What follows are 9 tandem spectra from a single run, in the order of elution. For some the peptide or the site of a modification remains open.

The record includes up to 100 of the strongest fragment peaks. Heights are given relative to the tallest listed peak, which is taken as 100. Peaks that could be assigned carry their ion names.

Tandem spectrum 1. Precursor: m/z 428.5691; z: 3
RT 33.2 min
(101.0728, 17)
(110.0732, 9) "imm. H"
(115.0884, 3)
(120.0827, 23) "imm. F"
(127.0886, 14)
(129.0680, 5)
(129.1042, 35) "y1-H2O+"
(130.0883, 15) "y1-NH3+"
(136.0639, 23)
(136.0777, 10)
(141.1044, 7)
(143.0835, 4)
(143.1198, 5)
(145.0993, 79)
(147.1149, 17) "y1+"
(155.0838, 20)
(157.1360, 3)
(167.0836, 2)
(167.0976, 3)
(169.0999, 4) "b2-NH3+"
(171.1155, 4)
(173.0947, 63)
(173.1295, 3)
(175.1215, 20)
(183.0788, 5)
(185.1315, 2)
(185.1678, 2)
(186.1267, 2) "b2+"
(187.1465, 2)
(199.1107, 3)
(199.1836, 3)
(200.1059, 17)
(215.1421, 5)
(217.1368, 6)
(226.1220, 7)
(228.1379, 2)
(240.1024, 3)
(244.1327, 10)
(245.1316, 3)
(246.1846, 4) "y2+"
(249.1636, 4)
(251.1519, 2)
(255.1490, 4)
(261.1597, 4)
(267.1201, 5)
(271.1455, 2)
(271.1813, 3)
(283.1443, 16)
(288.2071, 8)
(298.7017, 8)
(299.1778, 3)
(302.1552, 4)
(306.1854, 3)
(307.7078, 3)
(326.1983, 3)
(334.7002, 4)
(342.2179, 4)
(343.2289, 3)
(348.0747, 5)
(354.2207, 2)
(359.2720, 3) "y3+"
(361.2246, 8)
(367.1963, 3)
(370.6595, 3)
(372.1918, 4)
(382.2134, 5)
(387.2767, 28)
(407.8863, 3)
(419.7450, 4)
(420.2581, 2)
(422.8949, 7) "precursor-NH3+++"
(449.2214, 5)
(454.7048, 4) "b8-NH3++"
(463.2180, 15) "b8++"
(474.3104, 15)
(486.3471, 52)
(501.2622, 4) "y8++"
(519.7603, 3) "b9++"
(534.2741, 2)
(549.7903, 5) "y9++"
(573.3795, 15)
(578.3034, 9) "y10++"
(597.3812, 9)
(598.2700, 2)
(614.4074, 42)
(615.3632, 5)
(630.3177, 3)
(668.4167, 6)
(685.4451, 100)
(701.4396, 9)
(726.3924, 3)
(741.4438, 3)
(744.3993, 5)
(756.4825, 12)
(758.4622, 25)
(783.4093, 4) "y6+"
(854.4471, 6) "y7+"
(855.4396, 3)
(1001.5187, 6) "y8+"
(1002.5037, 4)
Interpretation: KGPFADDH(+57.02)LVK
Assignment confidence: very low
Measured neutral mass: 1282.685 Da

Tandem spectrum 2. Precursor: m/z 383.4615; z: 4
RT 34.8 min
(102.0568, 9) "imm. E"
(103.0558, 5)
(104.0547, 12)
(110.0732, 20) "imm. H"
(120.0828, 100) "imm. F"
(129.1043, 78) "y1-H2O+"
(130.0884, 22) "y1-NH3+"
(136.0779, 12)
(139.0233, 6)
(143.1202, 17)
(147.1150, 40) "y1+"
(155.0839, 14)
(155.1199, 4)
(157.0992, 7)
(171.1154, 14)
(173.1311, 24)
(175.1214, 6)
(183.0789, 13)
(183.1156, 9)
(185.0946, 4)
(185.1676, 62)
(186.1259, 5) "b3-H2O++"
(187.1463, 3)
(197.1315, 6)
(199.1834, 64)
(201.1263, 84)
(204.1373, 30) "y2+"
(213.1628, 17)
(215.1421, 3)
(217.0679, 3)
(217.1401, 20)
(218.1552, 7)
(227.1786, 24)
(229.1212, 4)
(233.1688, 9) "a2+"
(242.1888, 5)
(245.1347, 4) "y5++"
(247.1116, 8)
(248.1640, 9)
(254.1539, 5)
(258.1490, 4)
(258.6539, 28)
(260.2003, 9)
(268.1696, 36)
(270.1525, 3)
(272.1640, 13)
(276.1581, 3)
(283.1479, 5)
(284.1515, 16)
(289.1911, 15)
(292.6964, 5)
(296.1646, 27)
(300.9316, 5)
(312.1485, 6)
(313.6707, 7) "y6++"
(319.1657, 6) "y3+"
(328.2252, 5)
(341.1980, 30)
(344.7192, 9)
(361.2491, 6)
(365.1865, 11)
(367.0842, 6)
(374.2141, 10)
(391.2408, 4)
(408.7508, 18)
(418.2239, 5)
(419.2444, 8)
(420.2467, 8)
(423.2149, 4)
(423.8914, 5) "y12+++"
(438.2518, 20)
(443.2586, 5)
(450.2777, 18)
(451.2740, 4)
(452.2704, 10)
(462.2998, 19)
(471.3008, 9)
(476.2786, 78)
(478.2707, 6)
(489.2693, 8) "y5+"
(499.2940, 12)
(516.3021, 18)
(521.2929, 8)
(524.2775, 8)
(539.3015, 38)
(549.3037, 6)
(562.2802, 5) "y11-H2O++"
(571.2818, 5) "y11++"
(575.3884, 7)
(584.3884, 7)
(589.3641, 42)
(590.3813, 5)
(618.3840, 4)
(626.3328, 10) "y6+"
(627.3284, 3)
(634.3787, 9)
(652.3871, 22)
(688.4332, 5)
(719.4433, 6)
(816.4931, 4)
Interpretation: FLKEGDTIHAVDGK picked at isotope +1
Assignment confidence: fairly high
Theoretical neutral mass: 1528.7886 Da; Measured neutral mass: 1529.817 Da (M+1 peak); Order taken from the database: F1-L2, E4-I8, A10-V11

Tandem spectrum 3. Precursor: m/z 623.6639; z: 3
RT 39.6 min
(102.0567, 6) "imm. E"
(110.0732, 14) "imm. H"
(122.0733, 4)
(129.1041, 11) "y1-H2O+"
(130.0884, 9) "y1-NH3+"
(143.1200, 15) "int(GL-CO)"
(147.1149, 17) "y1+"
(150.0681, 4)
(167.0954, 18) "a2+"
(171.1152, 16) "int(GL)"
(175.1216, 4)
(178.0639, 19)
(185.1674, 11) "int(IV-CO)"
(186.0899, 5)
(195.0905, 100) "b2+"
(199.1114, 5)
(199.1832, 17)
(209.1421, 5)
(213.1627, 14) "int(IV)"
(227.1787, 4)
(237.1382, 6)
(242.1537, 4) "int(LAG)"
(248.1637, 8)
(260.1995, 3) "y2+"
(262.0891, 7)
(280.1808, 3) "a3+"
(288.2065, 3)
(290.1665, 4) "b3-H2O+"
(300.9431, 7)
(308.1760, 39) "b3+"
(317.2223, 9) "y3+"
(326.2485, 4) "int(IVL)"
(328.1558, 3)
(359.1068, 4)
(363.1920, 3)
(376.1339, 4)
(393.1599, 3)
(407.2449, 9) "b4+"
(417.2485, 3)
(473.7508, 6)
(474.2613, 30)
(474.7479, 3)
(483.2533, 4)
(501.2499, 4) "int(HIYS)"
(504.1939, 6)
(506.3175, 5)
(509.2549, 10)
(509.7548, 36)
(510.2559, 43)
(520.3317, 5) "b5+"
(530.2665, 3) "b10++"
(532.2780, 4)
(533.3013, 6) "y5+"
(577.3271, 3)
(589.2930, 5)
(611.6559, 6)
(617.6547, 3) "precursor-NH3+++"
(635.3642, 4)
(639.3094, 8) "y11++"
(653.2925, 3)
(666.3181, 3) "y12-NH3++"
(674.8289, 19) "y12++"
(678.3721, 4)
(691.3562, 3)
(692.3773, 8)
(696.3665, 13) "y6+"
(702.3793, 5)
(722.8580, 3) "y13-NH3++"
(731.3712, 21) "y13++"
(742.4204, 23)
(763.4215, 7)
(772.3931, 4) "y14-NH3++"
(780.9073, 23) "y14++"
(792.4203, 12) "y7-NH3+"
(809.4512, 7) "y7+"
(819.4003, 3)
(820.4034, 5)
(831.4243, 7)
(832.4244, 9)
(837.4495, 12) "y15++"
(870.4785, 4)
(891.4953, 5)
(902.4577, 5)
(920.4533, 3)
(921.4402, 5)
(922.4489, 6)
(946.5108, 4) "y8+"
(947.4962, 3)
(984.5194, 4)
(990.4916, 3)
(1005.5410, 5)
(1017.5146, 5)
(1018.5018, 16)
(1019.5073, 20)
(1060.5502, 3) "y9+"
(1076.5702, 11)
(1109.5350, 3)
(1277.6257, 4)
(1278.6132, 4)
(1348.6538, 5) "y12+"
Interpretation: GHIVLAGC(+57.02)NHIYSEGLK picked at isotope +1
Assignment confidence: high
Theoretical neutral mass: 1866.9411 Da; Measured neutral mass: 1867.970 Da (M+1 peak); Order taken from the database: G1-H2, G7-C8, S13-E14

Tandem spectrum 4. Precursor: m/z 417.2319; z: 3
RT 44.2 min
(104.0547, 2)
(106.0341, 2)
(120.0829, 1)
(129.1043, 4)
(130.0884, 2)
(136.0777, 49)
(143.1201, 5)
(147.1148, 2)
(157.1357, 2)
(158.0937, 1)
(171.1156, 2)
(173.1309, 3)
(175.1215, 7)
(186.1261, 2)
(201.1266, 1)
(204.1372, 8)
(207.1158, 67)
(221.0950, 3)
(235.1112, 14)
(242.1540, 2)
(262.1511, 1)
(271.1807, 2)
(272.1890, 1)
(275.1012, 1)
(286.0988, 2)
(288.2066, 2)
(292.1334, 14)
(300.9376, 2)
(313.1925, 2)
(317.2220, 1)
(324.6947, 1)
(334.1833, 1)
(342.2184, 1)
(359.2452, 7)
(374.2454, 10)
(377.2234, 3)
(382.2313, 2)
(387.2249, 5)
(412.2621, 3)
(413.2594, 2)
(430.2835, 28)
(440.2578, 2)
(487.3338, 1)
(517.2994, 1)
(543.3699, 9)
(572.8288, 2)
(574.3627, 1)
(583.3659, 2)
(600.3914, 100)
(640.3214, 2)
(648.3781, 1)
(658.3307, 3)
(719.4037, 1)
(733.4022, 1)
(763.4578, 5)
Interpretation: unassigned
Measured neutral mass: 1248.674 Da

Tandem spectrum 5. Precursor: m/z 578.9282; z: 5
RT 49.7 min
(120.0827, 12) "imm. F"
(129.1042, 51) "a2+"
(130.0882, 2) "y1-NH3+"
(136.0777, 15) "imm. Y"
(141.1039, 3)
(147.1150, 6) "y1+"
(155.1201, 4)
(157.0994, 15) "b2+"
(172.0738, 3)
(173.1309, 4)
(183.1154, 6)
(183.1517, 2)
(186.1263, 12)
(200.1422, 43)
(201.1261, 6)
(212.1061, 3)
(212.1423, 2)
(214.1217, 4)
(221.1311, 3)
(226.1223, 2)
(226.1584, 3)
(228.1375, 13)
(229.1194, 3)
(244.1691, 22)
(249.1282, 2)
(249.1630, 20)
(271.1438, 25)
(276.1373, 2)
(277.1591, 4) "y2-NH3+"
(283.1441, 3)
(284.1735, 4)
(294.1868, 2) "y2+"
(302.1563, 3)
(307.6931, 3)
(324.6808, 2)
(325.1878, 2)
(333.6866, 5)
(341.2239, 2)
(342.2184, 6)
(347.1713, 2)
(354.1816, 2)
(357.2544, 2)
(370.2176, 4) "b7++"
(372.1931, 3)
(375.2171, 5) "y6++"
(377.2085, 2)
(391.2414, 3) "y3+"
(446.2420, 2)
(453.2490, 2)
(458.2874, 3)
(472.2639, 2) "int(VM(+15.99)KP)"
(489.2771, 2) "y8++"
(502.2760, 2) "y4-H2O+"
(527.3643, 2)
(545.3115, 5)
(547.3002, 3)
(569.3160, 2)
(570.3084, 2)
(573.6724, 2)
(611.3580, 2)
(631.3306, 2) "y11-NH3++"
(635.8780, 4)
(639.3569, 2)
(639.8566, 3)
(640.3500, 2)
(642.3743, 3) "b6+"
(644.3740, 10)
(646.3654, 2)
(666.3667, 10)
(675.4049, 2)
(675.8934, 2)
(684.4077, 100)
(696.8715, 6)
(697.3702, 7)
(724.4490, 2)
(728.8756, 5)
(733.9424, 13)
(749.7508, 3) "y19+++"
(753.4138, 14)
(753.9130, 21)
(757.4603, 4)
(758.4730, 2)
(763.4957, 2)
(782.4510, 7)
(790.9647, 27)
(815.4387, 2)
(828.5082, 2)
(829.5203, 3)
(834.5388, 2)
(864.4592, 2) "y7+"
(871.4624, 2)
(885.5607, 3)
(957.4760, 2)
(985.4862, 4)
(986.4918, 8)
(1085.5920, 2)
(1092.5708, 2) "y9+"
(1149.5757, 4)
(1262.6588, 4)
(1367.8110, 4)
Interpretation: GVM(+15.99)KPIPTLYRPLQSVDIDTKEPFK picked at isotope +2
Assignment confidence: fairly high
Theoretical neutral mass: 2887.5518 Da; Measured neutral mass: 2889.605 Da (M+2 peak); Order taken from the database: G1-V2, M3-I6, T8-V16, T20-E22

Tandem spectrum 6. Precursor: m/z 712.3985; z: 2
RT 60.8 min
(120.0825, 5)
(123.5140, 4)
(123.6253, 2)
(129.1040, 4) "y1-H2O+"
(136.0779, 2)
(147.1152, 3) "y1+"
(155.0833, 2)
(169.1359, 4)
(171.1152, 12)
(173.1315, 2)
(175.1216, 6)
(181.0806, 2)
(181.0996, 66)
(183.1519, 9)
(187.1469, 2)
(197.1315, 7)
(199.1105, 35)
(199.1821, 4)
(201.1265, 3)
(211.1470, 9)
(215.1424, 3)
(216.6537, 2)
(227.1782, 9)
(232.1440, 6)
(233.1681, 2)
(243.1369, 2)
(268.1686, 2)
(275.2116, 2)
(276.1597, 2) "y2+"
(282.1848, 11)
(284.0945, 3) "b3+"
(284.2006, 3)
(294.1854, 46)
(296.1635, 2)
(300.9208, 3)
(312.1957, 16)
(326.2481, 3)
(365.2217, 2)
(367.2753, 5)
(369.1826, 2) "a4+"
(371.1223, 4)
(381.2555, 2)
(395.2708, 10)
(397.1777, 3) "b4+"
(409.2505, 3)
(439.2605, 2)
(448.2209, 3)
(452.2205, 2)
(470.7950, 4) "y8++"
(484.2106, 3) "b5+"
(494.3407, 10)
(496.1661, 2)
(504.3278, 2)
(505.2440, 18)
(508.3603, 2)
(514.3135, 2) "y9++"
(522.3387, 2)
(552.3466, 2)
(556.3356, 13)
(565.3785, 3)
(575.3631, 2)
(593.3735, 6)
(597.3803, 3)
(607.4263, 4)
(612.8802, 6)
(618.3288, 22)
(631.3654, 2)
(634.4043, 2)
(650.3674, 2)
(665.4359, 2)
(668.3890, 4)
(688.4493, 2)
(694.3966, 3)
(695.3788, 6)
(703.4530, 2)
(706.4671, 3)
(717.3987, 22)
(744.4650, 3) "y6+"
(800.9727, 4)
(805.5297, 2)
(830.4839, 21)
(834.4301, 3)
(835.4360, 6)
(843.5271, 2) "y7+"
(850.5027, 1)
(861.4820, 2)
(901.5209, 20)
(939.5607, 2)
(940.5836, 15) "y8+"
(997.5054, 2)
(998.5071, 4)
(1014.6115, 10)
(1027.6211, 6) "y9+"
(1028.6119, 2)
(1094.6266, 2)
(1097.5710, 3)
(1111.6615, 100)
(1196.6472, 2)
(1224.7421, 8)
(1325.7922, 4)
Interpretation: D(-18.01)GEISPVLELIEK
Assignment confidence: very low
Competing matches: DGE(-18.01)ISPVLELIEK (very low)
The peaks do not settle the modification site.
Measured neutral mass: 1422.782 Da

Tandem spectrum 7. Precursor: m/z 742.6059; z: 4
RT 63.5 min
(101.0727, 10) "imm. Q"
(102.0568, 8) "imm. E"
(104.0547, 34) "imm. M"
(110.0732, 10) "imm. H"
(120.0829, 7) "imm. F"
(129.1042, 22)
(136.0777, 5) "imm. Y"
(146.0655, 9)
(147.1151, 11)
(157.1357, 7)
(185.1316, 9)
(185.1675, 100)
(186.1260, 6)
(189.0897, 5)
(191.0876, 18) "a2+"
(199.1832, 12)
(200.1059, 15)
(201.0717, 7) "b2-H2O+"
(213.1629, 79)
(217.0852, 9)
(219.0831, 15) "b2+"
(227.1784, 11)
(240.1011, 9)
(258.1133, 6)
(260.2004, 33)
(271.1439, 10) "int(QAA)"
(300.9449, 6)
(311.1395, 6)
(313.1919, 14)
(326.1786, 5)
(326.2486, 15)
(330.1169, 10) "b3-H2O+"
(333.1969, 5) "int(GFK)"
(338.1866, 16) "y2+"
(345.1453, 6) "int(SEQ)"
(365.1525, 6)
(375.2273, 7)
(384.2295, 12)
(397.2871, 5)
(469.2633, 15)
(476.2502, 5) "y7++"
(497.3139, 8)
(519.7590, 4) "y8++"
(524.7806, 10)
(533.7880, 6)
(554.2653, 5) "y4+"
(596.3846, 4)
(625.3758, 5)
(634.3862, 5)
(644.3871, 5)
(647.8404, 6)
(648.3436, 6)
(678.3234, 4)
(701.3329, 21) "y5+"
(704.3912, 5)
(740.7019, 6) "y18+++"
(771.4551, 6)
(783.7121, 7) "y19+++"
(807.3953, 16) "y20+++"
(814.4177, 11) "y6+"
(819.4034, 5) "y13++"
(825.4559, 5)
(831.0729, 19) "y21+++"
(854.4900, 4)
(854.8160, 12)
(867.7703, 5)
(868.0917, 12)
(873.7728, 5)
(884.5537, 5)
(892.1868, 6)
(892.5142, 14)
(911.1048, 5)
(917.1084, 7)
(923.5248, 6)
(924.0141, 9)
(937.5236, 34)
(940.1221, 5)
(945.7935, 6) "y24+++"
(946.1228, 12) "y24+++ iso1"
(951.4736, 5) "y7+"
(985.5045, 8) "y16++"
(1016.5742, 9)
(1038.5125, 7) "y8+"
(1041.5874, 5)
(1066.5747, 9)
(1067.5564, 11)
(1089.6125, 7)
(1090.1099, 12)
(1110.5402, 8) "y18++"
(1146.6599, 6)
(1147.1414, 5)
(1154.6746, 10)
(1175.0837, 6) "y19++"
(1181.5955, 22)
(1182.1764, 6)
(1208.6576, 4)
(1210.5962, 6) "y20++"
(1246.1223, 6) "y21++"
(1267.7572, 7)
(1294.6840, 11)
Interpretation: MSEQAAESYGFKIDEEISHIFSEYR picked at isotope +1
Assignment confidence: high
Theoretical neutral mass: 2965.3440 Da; Measured neutral mass: 2966.394 Da (M+1 peak); Order taken from the database: E3-Q4, S8-Y9, G10-K12, I13-I17, S22-E23, Y24-R25

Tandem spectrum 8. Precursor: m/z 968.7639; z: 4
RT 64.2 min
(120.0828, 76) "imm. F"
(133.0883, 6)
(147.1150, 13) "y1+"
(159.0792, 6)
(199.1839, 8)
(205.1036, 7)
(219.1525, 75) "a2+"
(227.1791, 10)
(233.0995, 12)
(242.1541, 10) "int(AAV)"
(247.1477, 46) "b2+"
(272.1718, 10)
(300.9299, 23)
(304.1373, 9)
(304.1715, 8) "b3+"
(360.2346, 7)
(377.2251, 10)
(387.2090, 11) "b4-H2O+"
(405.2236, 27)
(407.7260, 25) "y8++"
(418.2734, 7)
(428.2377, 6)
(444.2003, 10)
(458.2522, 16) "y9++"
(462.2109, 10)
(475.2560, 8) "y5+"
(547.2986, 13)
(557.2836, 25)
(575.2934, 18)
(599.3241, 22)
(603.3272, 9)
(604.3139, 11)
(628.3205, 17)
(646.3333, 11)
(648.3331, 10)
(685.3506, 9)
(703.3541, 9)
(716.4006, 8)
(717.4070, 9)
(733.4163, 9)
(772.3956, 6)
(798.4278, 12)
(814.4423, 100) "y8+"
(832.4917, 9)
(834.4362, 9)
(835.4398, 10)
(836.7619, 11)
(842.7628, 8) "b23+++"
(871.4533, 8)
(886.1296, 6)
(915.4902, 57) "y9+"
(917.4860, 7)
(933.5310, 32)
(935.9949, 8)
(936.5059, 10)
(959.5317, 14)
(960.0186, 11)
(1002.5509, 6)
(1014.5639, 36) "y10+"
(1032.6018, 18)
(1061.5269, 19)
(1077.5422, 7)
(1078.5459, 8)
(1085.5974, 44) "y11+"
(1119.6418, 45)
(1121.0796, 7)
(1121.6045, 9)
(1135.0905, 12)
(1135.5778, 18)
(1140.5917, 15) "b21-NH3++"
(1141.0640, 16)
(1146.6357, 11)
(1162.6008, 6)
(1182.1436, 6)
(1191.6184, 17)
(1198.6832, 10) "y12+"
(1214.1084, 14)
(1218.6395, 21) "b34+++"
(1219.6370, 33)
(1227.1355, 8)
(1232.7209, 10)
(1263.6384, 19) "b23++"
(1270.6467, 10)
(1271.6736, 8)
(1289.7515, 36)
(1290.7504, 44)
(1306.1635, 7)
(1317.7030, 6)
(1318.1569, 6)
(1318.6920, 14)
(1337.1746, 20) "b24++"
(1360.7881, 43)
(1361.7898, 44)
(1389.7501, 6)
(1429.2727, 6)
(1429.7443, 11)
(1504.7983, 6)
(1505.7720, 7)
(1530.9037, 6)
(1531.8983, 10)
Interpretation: FVGTPAAVLQQLHDFHTTYGINDFIAVTPIEDAAAK picked at isotope +1
Assignment confidence: fairly high
Theoretical neutral mass: 3869.9628 Da; Measured neutral mass: 3871.026 Da (M+1 peak); Order taken from the database: F1-V2, T4-D23, P29-E31, D32-A34

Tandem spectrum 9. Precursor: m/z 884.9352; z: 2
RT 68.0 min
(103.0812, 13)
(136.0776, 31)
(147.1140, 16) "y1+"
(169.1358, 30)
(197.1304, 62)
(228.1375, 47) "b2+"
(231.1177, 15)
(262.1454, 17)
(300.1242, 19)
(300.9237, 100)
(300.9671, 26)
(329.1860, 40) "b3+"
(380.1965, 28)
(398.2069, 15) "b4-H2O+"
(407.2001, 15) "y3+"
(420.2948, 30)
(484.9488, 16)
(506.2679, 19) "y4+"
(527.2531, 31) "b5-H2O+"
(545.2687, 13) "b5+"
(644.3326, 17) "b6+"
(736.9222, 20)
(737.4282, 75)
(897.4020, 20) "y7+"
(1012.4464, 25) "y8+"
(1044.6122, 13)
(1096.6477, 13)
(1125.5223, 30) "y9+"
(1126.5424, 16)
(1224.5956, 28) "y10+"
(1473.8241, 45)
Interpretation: (+43.01)-AITSEVLDFDEVMEK
Assignment confidence: fairly high
Theoretical neutral mass: 1767.8237 Da; Measured neutral mass: 1767.856 Da; Order taken from the database: A1-I2, S4-E5, F9-E11, M13-E14

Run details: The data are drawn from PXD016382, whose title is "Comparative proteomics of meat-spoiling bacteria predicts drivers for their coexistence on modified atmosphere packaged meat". Sample details: material: bacterial cells; medium: meat simulation medium; time: exponential growth phase. The peptides come from proteins digested with trypsin. The measurements used Q Exactive HF-X as the mass spectrometer and HCD for fragmentation.